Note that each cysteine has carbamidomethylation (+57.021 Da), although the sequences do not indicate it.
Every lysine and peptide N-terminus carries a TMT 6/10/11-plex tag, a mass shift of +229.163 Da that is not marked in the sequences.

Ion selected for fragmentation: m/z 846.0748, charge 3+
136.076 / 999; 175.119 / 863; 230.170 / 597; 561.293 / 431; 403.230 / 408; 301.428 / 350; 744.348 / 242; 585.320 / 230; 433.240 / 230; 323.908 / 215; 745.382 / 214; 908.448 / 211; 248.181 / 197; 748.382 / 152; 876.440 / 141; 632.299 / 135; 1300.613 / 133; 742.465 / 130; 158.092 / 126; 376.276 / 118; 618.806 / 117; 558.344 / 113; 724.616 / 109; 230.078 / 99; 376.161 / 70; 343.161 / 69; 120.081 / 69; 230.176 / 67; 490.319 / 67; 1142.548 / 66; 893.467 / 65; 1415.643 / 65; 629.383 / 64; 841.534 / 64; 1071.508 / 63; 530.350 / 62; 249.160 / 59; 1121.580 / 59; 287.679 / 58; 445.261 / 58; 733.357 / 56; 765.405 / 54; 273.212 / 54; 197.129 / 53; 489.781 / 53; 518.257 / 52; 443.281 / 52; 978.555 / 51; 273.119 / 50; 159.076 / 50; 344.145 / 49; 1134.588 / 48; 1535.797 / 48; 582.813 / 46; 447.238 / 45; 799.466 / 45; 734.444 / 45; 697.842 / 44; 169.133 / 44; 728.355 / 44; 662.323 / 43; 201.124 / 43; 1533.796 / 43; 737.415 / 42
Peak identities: 136.076 is Y immonium, 158.092 is y1-NH3, 159.076 is internal SA, 175.119 is y1, 230.078 is internal ND, 230.170 is whole tag, 273.119 is y2-NH3, 343.161 is internal LND, 344.145 is internal LN[Deamidated]D, 403.230 is y3, 447.238 is b5++, 518.257 is y4, 561.293 is b7++, 585.320 is b3-NH3, 618.806 is b8++, 632.299 is y5, 662.323 is b9++, 697.842 is b10++, 728.355 is y6-NH3, 733.357 is b11++, 737.415 is a4, 745.382 is y6, 748.382 is b4-NH3, 765.405 is b4, 876.440 is b5-NH3, 893.467 is b5, 908.448 is y7, 1071.508 is y8, 1121.580 is b7, 1142.548 is y9, 1300.613 is y11, 1415.643 is y12
Potential peptides: {"SREYQLN[Deamidated]DSAAYYLNDLDR": 0.98}
Mods: deamidation on N7
Formula: C107[13C]4H167N28[15N]O39
Monoisotopic mass: 2535.2081 Da
Precursor mass error: -2.2 ppm
Intensity explained: 66%
Backbone bonds with an ion: 13 of 18
Protein match: Guanine nucleotide-binding protein G(i) subunit alpha-1 (Gnai1, B2RSH2)
Residues: 143-161
Observed mass: 2535.203 Da

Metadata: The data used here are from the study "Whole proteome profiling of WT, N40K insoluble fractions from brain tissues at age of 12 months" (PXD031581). Biological source: Mus musculus. Experimental condition: run type: fraction series; material: hippocampus; time: 12 months of age; extract: RIPA-insoluble fraction (8 M urea, 2% SDS); tmt mix: wild type and N40K transgenic; fraction: 28. The protein sample was treated with trypsin for digestion. MS instrument: Q Exactive HF | fragmentation: HCD.